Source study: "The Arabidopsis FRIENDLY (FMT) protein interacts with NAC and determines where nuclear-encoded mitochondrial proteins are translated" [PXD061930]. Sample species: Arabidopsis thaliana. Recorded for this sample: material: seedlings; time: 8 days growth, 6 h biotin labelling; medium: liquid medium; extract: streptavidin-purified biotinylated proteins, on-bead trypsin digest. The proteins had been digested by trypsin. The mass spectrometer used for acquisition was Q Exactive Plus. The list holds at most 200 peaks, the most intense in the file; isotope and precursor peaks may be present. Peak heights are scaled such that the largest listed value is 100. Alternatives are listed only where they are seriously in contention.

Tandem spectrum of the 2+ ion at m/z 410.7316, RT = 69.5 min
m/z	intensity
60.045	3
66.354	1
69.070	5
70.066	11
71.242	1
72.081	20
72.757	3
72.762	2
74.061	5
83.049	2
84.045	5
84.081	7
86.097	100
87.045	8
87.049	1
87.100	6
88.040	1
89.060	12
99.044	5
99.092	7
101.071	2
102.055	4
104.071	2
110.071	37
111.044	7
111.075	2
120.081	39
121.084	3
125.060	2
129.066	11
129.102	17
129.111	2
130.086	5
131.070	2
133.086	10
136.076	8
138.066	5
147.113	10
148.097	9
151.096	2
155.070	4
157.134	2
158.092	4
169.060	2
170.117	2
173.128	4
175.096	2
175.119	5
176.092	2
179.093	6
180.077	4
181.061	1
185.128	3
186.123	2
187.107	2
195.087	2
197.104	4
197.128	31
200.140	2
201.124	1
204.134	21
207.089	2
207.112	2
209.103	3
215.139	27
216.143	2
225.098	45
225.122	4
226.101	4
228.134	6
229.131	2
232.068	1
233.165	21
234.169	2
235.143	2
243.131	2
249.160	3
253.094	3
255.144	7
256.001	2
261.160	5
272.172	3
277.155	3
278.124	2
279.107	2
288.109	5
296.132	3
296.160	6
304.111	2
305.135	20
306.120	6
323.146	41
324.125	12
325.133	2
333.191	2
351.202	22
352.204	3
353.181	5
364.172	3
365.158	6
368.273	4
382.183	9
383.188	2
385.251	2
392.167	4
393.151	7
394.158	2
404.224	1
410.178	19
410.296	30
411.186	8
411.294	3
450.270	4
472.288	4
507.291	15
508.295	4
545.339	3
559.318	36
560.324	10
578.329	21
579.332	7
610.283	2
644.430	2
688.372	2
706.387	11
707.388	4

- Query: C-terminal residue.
  Lysine [K].

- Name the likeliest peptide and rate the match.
  EIAGVFGK, 99%

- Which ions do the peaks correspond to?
  72.081 immonium V, 84.045 immonium E-H2O, 84.081 immonium K-NH3, 86.097 immonium L/I, 87.100 immonium L/I isotope, 102.055 a1+, 120.081 immonium F, 121.084 immonium F isotope, 129.102 y1-H2O+, 130.086 y1-NH3+, 147.113 y1+, 186.123 y2-H2O+, 187.107 y2-NH3+, 204.134 y2+, 215.139 a2+, 216.143 a2+ isotope, 225.122 b2-H2O+, 228.134 AGV internal, 243.131 b2+, 296.160 b3-H2O+, 333.191 y3-H2O+, 351.202 y3+, 352.204 y3+ isotope, 353.181 b4-H2O+, 450.270 y4+, 507.291 y5+, 508.295 y5+ isotope, 578.329 y6+, 579.332 y6+ isotope

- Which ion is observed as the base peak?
  The annotation at m/z 86.097 is immonium L/I, which stands for the immonium ion of leucine or isoleucine.

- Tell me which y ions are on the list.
  y1, y2, y3, y4, y5 and y6.